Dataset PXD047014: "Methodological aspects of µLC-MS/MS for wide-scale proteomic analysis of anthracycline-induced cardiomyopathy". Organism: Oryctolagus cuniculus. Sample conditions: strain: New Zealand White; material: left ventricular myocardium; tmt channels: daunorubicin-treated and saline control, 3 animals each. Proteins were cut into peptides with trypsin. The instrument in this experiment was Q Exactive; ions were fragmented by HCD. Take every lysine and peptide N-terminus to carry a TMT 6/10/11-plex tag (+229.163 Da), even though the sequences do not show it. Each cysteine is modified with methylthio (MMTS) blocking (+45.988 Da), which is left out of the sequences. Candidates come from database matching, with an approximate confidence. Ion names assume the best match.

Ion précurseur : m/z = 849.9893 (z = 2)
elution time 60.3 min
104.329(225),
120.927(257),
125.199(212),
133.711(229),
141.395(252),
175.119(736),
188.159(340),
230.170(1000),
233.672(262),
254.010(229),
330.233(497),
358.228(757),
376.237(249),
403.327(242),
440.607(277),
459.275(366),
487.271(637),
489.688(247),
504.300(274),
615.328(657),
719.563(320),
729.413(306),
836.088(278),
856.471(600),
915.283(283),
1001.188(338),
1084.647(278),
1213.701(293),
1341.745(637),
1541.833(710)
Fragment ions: 175.119 (y1 +R) | 1084.647 (y9) | 1341.745 (y11 +EQ) | 358.228 (b1 +Q) | 487.271 (b2 +E) | 615.328 (b3 +Q) | 856.471 (b5 +LQ) | 330.233 (a1) | 459.275 (a2) | 230.170 (intact tag)
Proposed sequence: QEQLQLINSQLR - 0.90
Molecular formula: C70[13C]4H128N21[15N]O23
Calculated mass: 1697.9627 Da
Intensity explained: 51%
Backbone bonds with an ion: 5 of 11
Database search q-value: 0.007
Taxon: Oryctolagus cuniculus
Neutral mass: 1697.964 Da
Residues whose order the peaks leave open: L4-Q5, L6-L11